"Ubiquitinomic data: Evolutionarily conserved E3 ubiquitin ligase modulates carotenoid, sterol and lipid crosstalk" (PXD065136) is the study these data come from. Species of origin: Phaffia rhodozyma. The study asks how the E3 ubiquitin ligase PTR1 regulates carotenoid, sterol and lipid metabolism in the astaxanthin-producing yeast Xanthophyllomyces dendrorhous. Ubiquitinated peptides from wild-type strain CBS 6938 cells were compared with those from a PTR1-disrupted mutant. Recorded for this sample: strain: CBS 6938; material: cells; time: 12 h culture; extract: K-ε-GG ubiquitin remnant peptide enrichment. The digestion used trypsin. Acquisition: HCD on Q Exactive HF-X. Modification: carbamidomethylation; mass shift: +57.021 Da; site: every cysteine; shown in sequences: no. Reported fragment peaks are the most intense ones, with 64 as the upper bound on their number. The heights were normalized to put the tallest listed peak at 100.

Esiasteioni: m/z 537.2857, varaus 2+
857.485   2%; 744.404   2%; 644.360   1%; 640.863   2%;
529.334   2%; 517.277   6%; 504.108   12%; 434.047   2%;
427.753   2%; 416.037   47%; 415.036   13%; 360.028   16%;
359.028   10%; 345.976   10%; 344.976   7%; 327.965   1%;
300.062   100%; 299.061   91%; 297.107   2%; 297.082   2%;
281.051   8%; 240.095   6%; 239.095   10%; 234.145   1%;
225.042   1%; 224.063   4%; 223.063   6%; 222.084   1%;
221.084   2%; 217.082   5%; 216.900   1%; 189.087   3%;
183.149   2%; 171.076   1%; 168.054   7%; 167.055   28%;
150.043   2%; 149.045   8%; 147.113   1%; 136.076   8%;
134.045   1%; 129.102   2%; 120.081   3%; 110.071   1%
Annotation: y1-H2O = 129.102, y1 = 147.113, a2 = 189.087, b2 = 217.082, y2 = 234.145, y4 = 517.277, y7 = 744.404, y8 = 857.485
Matches:
* SELGAVPWSK | high, 90%
Calculated monoisotopic mass: 1072.5553 Da
Share of listed intensity explained: 5%
Cleavages seen: 5 of 9
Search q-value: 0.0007
Protein: Presequence protease, mitochondrial (A0A0F7SL97)
Residues: 850-859
Taxon: Phaffia rhodozyma
Precursor neutral mass: 1072.557 Da
Order not fixed by the main ion series: S1-E2, G4-V6, P7-W8